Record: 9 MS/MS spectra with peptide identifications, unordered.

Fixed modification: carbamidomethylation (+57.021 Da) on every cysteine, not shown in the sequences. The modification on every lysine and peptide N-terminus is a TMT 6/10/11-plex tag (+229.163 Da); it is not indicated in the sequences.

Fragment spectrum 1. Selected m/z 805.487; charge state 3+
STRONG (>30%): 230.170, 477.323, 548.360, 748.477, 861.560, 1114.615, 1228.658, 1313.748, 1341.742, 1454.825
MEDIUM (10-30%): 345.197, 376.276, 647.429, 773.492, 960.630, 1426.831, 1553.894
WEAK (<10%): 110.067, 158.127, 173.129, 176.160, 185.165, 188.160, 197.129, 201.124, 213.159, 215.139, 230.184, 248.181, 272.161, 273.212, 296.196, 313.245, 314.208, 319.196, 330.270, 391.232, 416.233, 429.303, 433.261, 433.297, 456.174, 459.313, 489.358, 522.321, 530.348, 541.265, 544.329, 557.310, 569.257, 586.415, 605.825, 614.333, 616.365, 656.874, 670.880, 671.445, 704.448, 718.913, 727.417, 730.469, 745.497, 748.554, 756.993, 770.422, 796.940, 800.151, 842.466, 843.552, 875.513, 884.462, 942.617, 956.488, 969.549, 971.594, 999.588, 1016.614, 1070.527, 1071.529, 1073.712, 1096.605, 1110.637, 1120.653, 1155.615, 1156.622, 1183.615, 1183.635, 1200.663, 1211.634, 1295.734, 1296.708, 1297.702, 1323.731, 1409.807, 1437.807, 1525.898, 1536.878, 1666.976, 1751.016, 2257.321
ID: DAKPEDNLLVLTVATK
Conf.: 0.99
Monoisotopic mass: 2413.4401 Da
Cleavages seen: 14 of 15
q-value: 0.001
Termini: one end was not made by the enzyme
Residues whose order the peaks leave open: P4-E5
Peak assignments:
1228.658  b7
1341.742  b8
1114.615  b6
1313.748  a8
1454.825  b9
548.360  y3
230.170  intact tag
748.477  y5
861.560  y6
477.323  y2
376.276  y1
773.492  b3
647.429  y4
1553.894  b10
960.630  y7
345.197  b1
1426.831  a9
999.588  b5
745.497  a3
1200.663  a7
173.129  int. TV-CO
1073.712  y8
1211.634  b7-NH3
1437.807  b9-NH3
1666.976  b11
875.513  b12-H2O++
213.159  int. LV
971.594  a5
1525.898  a10
296.196  int. VLT-H2O
185.165  int. LV-CO
416.233  b2
843.552  y6-H2O
530.348  y3-H2O
429.303  int. AK
456.174  int. PEDN
197.129  int. LT-H2O
201.124  int. TV
730.469  y5-H2O
459.313  y2-H2O
1536.878  b10-NH3
215.139  int. LT
942.617  y7-H2O
1096.605  b6-H2O
1323.731  b8-H2O
314.208  int. VLT
605.825  b7-H2O++
272.161  int. TVA
569.257  int. PEDNL
718.913  b9-H2O++

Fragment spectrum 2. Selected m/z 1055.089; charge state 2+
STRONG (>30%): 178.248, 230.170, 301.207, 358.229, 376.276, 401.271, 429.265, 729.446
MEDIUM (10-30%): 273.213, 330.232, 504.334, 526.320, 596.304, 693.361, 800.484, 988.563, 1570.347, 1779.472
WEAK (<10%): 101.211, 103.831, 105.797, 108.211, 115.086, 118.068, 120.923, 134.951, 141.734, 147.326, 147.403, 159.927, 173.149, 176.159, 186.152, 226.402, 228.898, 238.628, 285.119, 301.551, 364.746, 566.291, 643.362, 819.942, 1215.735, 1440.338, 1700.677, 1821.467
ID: AGAPPPSGSAVSTAPQQK
Conf.: 0.99
Monoisotopic mass: 2108.1632 Da
Cleavages seen: 9 of 17
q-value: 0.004
Residues whose order the peaks leave open: P5-V11, S12-T13, P15-Q16
Peak assignments:
729.446  y4
429.265  b3
358.229  b2
401.271  a3
230.170  intact tag
301.207  b1
376.276  y1
504.334  y2
800.484  y5
273.213  a1
330.232  a2
526.320  b4
988.563  y7

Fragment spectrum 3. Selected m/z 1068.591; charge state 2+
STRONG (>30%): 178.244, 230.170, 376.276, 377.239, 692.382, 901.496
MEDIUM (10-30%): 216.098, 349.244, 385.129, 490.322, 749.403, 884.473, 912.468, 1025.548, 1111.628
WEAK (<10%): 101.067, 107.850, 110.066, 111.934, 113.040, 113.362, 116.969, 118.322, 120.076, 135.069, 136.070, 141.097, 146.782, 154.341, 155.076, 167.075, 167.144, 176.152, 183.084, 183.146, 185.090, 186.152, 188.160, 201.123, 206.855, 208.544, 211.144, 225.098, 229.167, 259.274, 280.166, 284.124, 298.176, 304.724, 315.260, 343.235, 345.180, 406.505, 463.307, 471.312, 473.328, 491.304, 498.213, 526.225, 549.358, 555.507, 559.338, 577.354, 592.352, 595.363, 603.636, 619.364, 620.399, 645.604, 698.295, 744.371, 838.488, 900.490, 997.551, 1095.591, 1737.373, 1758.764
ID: FLSN[+0.9840]GYIPIPGQQDK
Conf.: 0.99
Monoisotopic mass: 2135.1669 Da
Cleavages seen: 11 of 14
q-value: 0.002
Residues whose order the peaks leave open: P8-I9, P10-Q12
Peak assignments:
230.170  intact tag
901.496  y6
376.276  y1
692.382  b4
377.239  b1
884.473  y6-NH3
912.468  b6
349.244  a1
490.322  b2
1025.548  b7
1111.628  y8
749.403  b5
577.354  b3
491.304  y2
997.551  y7-NH3
619.364  y3
201.123  int. LS
549.358  a3
526.225  int. PGQQD
559.338  b3-H2O
211.144  int. IP

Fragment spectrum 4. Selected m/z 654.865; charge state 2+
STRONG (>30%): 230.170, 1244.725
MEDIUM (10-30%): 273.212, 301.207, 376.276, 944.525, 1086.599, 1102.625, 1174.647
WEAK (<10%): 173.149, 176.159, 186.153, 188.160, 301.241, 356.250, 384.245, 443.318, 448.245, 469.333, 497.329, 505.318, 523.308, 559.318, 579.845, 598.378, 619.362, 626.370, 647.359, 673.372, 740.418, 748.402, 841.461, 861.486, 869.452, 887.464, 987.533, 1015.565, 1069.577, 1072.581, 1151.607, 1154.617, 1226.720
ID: AM[+15.9949]LENEK
Conf.: 0.99
Monoisotopic mass: 1307.7161 Da
Cleavages seen: 6 of 6
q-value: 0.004
Residues whose order the peaks leave open: none
Peak assignments:
230.170  intact tag
301.207  b1
273.212  a1
376.276  y1
944.525  y6-CH4SO
619.362  y3
626.370  b4-CH4SO
384.245  b2-CH4SO
748.402  y4
861.486  y5
869.452  b6-CH4SO
497.329  b3-CH4SO
740.418  b5-CH4SO
505.318  y2
448.245  b2

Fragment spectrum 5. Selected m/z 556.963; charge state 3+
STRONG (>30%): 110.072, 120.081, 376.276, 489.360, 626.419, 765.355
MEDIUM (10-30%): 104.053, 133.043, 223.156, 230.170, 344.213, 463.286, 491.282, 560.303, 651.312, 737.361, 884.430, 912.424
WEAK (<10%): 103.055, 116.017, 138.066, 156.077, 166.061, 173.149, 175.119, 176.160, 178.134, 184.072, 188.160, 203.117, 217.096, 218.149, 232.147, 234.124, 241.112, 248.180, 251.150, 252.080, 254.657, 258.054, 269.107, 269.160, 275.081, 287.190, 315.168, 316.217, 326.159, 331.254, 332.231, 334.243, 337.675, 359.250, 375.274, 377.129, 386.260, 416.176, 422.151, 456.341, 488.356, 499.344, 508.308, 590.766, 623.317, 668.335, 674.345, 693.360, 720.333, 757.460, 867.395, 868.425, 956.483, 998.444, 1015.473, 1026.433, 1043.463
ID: GGFCNFMHLK
Conf.: 0.99
Monoisotopic mass: 1667.8682 Da
Cleavages seen: 9 of 9
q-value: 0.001
Residues whose order the peaks leave open: none
Peak assignments:
120.081  imm(F)
110.072  imm(H)
489.360  y2
376.276  y1
765.355  b5
626.419  y3
230.170  intact tag
491.282  b3
912.424  b6
651.312  b4
884.430  a6
104.053  imm(M)
737.361  a5
133.043  imm(C(cam))
344.213  b2
463.286  a3
223.156  int. HL-CO
1043.463  b7
251.150  int. HL
623.317  a4
757.460  y4
269.107  int. MH
275.081  int. CN
1015.473  a7
241.112  int. MH-CO
287.190  b1
359.250  y1-NH3
416.176  int. FMH
1026.433  b7-NH3
590.766  b8++
316.217  a2
422.151  int. FCN

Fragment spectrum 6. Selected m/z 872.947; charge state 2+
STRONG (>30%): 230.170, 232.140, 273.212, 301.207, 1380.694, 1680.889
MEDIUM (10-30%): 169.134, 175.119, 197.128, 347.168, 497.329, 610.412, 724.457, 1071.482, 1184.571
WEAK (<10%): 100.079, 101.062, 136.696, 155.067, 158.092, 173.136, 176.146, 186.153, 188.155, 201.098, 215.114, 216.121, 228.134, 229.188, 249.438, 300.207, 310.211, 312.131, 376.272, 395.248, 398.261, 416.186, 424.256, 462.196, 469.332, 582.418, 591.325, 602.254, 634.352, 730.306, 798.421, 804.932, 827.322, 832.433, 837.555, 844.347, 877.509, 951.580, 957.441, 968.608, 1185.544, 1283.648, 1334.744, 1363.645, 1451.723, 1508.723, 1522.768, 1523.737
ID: APVLNLNQGM[+15.9949]DN[+0.9840]GR
Conf.: 0.90
Monoisotopic mass: 1743.8777 Da
Cleavages seen: 10 of 13
Residues whose order the peaks leave open: L6-N7, Q8-M10
Peak assignments:
230.170  intact tag
232.140  y2
301.207  b1
273.212  a1
1380.694  y13-CH4SO
347.168  y3
724.457  b5
497.329  b3
197.128  int. PV
610.412  b4
169.134  int. PV-CO
1184.571  y11-CH4SO
1071.482  y10-CH4SO
175.119  y1
469.332  a3
158.092  y1-NH3
602.254  y6-CH4SO
582.418  a4
424.256  int. PVLN
951.580  b7
398.261  b2
310.211  int. PVL
957.441  y9-CH4SO
462.196  y4
215.114  y2-NH3
228.134  int. LN

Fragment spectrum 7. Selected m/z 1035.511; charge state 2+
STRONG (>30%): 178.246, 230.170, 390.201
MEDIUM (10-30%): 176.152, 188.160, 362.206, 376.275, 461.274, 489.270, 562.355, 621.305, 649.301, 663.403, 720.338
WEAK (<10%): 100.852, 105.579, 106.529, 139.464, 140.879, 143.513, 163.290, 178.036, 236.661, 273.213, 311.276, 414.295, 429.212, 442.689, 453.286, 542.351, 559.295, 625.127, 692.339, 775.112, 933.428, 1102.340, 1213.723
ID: CVCAPDCSNITWK as its M+1 isotope
Conf.: 0.99
Monoisotopic mass: 2067.9946 Da
Cleavages seen: 7 of 12
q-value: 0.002
Residues whose order the peaks leave open: P5-I10
Peak assignments:
230.170  intact tag
390.201  b1
649.301  b3
376.275  y1
362.206  a1
562.355  y2
621.305  a3
720.338  b4
461.274  a2
489.270  b2
663.403  y3
692.339  a4

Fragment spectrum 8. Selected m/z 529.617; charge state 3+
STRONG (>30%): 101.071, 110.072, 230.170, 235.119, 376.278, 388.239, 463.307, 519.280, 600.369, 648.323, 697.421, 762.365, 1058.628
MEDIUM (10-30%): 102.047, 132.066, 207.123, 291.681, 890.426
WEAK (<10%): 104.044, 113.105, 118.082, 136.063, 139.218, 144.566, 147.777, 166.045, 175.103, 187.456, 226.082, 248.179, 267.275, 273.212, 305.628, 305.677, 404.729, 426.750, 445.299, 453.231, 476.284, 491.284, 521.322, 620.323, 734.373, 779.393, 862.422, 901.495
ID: ASMENQPHSK
Conf.: 0.99
Monoisotopic mass: 1585.8288 Da
Cleavages seen: 8 of 9
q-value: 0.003
Residues whose order the peaks leave open: A1-S2
Peak assignments:
463.307  y2
230.170  intact tag
600.369  y3
648.323  b4
110.072  imm(H)
519.280  b3
697.421  y4
388.239  b2
376.278  y1
235.119  int. PH
762.365  b5
101.071  imm(Q)
207.123  int. PH-CO
890.426  b6
291.681  y3-H2O++
273.212  a1
734.373  a5
491.284  a3
404.729  y5-NH3++
445.299  y2-H2O

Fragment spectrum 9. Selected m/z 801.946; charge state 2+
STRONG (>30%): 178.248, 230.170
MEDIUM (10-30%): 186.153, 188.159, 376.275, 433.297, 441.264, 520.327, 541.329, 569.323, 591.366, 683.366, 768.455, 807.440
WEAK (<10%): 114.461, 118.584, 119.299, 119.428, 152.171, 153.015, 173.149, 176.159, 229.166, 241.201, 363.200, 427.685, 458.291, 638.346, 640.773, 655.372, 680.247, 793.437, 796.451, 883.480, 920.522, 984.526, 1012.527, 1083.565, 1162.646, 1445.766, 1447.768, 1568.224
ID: PNQNLSEASGK
Conf.: 0.99
Monoisotopic mass: 1601.8779 Da
Cleavages seen: 9 of 10
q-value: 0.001
Residues whose order the peaks leave open: P1-N2
Peak assignments:
230.170  intact tag
683.366  b4
591.366  y4
807.440  y6
441.264  b2
569.323  b3
520.327  y3
376.275  y1
541.329  a3
433.297  y2
768.455  a5
1012.527  b7
796.451  b5
655.372  a4
984.526  a7
920.522  y7
883.480  b6
793.437  parent-NH3++
1083.565  b8

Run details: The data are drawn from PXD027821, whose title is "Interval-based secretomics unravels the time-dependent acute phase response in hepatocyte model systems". Sample organism: Homo sapiens. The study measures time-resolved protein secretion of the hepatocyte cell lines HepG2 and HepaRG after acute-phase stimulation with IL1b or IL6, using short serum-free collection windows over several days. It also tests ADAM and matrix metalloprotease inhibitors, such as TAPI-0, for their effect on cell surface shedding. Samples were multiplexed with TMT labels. Proteins were subjected to digestion with trypsin. The peptides were measured on Q Exactive.